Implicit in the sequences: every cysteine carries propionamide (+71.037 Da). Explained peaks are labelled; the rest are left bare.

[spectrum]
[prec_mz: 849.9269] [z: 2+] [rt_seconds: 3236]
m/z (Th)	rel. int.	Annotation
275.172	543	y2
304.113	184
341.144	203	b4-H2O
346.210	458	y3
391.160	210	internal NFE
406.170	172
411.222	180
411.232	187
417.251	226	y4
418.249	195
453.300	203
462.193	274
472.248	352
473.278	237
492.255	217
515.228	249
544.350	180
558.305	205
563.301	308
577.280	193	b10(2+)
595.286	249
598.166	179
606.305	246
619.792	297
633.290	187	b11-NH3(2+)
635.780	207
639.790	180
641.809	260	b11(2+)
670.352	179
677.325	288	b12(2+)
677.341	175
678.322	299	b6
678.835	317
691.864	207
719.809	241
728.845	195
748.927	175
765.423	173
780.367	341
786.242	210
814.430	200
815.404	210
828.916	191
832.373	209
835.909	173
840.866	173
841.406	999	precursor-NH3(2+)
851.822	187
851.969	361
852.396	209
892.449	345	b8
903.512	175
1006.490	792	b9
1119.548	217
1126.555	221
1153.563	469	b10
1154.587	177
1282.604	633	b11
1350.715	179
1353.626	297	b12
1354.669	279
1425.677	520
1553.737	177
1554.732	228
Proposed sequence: AATS(fo)RYTLNFEAAQK
Certainty: 35%
Competing matches: (fo)-AATSRYTLNFEAAQK, probability 25%; AAT(fo)SRYTLNFEAAQK, probability 15%
Positional isomers that this scan does not fully resolve.
Observed mass: 1697.839 Da

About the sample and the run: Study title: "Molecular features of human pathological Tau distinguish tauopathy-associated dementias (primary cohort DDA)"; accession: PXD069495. The sample was obtained from Homo sapiens. Sample conditions: material: cerebral cortex; clinical group: Alzheimer disease; extract: sarkosyl-insoluble fraction. Proteins were subjected to digestion with trypsin. Note that the instrument was timsTOF Pro.